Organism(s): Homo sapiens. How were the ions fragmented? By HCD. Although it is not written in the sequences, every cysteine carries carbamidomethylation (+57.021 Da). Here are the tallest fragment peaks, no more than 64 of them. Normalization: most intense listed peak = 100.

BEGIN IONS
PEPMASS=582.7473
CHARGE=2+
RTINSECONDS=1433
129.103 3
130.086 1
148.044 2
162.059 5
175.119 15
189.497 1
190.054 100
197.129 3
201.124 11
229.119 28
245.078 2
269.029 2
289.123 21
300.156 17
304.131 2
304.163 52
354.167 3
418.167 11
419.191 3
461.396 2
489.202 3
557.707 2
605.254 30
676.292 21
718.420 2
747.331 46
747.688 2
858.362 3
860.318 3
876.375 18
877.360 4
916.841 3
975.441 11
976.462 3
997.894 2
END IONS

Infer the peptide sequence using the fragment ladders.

The neutral mass is 1163.480 Da for the 2+ precursor at m/z 582.7473.

y ladder from the C-terminus, baseline water + proton = 19.018:
y1 175.119: +156.101 = R
y2 304.163: +129.044 = E
y3 419.191: +115.028 = D
y(n) 605.254: +186.063 = a gap consistent with W, or A + D, or E + G
y(n) 676.292: +71.038 = A
y(n) 747.331: +71.039 = A
y(n) 876.375: +129.044 = E
y(n) 975.441: +99.066 = V
What is left from the last y ion to MH+: 189.05 = M(+15.99) with the terminal +42.01

In the b series, reading runs from the N-terminus and begins at a proton (1.007):
b1 190.054: +189.047 = M(+15.99) with the terminal +42.01
b2 289.123: +99.069 = V
b3 418.167: +129.044 = E
b4 489.202: +71.035 = A

Reading, N- to C-terminus: (ac)-M(ox)VEAA(186.063 Da)DER (unresolved stretches are given as masses).

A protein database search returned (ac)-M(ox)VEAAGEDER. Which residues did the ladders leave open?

Gap 186.063 -> GE (186.064)
Whole peptide: calculated 1163.476 Da, measured 1163.480.

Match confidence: confident, 99%
What each peak is:
  162.059 a1
  175.119 y1
  190.054 b1
  201.124 internal-VE-CO
  229.119 internal-VE
  245.078 internal-ED
  289.123 b2
  300.156 internal-VEA
  304.163 y2
  354.167 b3-CH4SO
  418.167 b3
  419.191 y3
  489.202 b4
  605.254 y5
  676.292 y6
  747.331 y7
  858.362 y8-H2O
  876.375 y8
  975.441 y9